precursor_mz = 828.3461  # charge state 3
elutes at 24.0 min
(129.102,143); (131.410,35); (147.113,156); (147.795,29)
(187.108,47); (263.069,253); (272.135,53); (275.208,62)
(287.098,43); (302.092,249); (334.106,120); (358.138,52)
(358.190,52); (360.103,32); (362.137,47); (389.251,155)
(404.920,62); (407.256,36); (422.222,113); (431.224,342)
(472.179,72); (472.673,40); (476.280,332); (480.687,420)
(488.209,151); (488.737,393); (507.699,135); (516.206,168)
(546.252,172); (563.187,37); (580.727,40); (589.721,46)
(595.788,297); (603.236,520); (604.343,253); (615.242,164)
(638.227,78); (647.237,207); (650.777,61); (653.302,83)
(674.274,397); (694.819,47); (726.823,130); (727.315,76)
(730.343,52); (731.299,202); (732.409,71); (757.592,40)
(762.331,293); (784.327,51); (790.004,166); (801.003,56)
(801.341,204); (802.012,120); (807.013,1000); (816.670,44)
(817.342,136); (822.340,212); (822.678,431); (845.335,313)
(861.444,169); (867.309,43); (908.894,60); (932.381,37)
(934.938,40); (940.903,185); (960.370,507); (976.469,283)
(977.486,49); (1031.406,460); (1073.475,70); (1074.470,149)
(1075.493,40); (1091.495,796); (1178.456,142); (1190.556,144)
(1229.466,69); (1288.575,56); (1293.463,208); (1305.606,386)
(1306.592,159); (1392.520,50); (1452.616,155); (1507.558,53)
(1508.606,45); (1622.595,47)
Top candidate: DRSEDAGNDAM[Oxidation]DVDDEQQSNKK
Estimated probability: 99%
Mods: oxidation on M11
Monoisotopic mass: 2482.0150 Da
Error: +0.6 ppm
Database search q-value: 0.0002
Measured neutral mass: 2482.016 Da
Order not fixed by the main ion series: S3-E4
Identified fragments: 147.11 y1; 275.21 y2; 389.25 y3; 476.28 y4; 604.34 y5; 732.41 y6; 861.44 y7; 431.22 y7^2; 976.47 y8; 488.74 y8^2; 1091.50 y9; 546.25 y9^2; 1190.56 y10; 595.79 y10^2; 1305.61 y11; 653.30 y11^2; 1452.62 y12; 726.82 y12^2; 762.33 y13^2; 940.90 y17^2; 790.00 y21^3; 272.14 b2; 488.21 b4; 603.24 b5; 674.27 b6; 731.30 b7; 845.34 b8; 960.37 b9; 480.69 b9^2; 1031.41 b10; 516.21 b10^2; 589.72 b11^2; 1293.46 b12; 647.24 b12^2; 1392.52 b13; 1507.56 b14; 1622.60 b15; 129.10 y1-H2O; 358.19 y6-NH3^2; 422.22 y7-H2O^2; 1073.48 y9-H2O; 1074.47 y9-NH3; 1288.58 y11-NH3; 694.82 y12-CH4SO^2; 932.38 y17-NH3^2; 472.18 b9-NH3^2; 507.70 b10-NH3^2; 1229.47 b12-CH4SO; 638.23 b12-H2O^2; 867.31 b16-H2O^2; 817.34 a8; 807.01 parent-CH4SO^3; 822.34 parent-H2O^3; 822.68 parent-NH3^3; 263.07 internal M[Oxidation]D; 287.10 internal GND; 334.11 internal DAM[Oxidation]; 358.14 internal DAGN; 360.10 internal DDE; 362.14 internal M[Oxidation]DV

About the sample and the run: Sample species: Arabidopsis thaliana. Sample conditions: strain: Columbia-0; genotype: wild type. Digestion protease: trypsin. Fragmentation by HCD; spectra measured on Q Exactive HF.